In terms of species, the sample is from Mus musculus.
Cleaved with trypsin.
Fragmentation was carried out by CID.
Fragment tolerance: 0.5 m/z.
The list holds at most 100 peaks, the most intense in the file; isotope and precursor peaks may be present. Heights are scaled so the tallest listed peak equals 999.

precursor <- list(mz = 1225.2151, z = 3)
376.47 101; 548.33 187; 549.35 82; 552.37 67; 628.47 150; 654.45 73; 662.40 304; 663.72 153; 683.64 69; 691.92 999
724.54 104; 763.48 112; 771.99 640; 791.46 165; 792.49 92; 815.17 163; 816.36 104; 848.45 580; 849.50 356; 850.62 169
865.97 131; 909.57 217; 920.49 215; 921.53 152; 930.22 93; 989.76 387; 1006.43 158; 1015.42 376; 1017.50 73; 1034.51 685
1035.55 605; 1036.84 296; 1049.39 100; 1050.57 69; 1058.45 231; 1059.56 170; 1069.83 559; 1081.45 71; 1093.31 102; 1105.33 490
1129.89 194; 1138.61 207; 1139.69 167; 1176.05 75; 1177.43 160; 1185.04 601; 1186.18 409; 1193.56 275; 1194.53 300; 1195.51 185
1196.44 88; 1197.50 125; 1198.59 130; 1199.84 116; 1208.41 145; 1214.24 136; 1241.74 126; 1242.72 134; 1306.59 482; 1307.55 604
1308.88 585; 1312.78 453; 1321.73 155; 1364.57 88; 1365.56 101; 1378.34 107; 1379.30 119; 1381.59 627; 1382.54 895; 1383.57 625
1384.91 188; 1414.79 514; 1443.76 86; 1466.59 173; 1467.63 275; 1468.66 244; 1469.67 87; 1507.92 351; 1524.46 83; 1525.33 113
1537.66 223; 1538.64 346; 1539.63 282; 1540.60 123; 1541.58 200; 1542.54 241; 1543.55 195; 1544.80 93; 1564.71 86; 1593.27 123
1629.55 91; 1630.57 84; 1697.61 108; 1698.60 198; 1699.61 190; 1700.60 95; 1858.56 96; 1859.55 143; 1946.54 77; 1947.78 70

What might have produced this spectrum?
(+229.16)-LDGLYEC(+57.02)ILC(+57.02)AC(+57.02)C(+57.02)STSC(+57.02)PSYWWNGDK(+229.16)
Probability: 99%

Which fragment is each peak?
y3+ +GDK(+229.16) = 548.33; y4+ +N = 662.40; y5+ +W = 848.45; y6+ +W = 1034.51; y7+ +Y = 1197.50; y9+ +PS = 1381.59; y10+ +C(+57.02) = 1541.58; b4+ = 628.47; b5+ +Y = 791.46; b6+ +E = 920.49; b8+ +C(+57.02)I = 1193.56; b9+ +L = 1306.59; b10+ +C(+57.02) = 1466.59; b11+ +A = 1537.66; y6-NH3+ = 1017.50; a5+ = 763.48; y3+ M+1 = 549.35; b5+ M+1 = 792.49; y5+ M+1 = 849.50; b6+ M+1 = 921.53